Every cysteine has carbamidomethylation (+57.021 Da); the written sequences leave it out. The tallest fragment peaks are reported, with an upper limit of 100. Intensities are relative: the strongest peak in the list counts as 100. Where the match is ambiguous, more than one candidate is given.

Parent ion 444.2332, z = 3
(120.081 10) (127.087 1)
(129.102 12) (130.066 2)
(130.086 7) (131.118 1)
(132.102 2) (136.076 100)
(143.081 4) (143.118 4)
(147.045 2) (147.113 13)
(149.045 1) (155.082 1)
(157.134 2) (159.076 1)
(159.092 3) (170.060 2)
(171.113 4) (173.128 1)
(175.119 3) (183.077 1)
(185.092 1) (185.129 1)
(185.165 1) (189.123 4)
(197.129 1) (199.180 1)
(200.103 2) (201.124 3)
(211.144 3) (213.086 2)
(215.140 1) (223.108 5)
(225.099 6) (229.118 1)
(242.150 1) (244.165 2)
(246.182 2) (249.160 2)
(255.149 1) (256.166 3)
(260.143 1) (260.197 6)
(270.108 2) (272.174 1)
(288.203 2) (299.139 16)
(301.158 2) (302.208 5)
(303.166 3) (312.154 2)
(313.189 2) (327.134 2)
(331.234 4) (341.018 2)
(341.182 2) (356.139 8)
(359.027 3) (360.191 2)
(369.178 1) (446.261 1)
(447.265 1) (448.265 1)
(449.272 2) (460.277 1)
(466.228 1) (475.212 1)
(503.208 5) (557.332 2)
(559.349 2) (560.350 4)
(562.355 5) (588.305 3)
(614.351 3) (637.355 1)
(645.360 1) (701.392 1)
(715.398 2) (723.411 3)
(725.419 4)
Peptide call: SHMFITGPDVVK
Assignment confidence: almost certain
Modified residues: none | Elemental formula: C60H95N15O17S | Residues the ladder does not order: S1-H2
Annotation: 147.113: y1 +K, 246.182: y2 +V, 173.128: y3²⁺ +V, 460.277: y4 +D, 557.332: y5 +P, 614.351: y6 +G, 715.398: y7 +T, 225.099: b2 +SH, 356.139: b3 +M, 503.208: b4 +F, 129.102: y1-H2O, 130.086: y1-NH3, 475.212: a4, 120.081: imm F

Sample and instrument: Digestion: trypsin. The measurements used Q Exactive HF as the mass spectrometer and HCD for fragmentation.